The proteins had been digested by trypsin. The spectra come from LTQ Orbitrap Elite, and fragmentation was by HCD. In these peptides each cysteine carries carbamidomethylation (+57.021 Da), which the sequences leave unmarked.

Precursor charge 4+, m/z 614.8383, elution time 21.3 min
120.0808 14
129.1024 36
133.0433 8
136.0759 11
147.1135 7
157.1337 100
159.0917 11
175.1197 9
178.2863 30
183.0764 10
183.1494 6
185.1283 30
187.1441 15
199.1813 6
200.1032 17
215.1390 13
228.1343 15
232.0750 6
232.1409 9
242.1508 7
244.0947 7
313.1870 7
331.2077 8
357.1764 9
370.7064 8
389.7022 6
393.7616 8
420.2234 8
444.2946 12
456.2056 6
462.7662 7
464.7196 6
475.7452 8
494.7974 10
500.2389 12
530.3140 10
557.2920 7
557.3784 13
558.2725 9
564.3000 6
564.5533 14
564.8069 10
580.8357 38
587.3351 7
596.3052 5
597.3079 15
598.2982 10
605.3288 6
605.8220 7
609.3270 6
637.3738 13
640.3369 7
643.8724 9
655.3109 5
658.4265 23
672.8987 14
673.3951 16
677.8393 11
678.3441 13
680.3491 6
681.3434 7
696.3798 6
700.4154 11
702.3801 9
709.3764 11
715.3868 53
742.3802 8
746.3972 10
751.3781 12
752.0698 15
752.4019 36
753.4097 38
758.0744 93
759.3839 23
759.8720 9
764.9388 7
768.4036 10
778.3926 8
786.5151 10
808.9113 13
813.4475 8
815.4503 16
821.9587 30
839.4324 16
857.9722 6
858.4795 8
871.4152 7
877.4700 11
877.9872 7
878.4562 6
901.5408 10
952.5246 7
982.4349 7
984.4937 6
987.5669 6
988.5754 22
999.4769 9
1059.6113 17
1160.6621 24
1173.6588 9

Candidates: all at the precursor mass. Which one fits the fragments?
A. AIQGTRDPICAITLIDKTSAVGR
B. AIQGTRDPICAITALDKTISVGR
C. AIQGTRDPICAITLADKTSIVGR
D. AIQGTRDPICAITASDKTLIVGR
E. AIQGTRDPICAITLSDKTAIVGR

Answer: D
Matches among the b and y ions: 20 for A, 22 for B, 21 for C, 29 for D and 21 for E.

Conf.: 0.99
Peak labels: immonium C(cam) at 133.0433 | a2 at 157.1337 | y1 at 175.1197 | b2 at 185.1283 | int. IT-CO at 187.1441 | int. IT at 215.1390 | int. CA at 232.0750 | y2 at 232.1409 | int. IQ at 242.1508 | b3 at 313.1870 | y3 at 331.2077 | y7^2 at 393.7616 | b8^2 at 420.2234 | y4 at 444.2946 | y9^2 at 494.7974 | y10^2 at 530.3140 | y5 at 557.3784 | y11^2 at 580.8357 | y12^2 at 637.3738 | b12-NH3^2 at 640.3369 | y6 at 658.4265 | y13^2 at 672.8987 | y13^2+i at 673.3951 | y19^3 at 696.3798 | b20^3 at 709.3764 | y20^3 at 715.3868 | b7 at 742.3802 | y21^3 at 758.0744 | b15^2 at 778.3926 | y7 at 786.5151 | b8 at 839.4324 | y16^2 at 857.9722 | y16^2+i at 858.4795 | y8 at 901.5408 | b9 at 952.5246 | y9 at 988.5754 | y10 at 1059.6113 | y11 at 1160.6621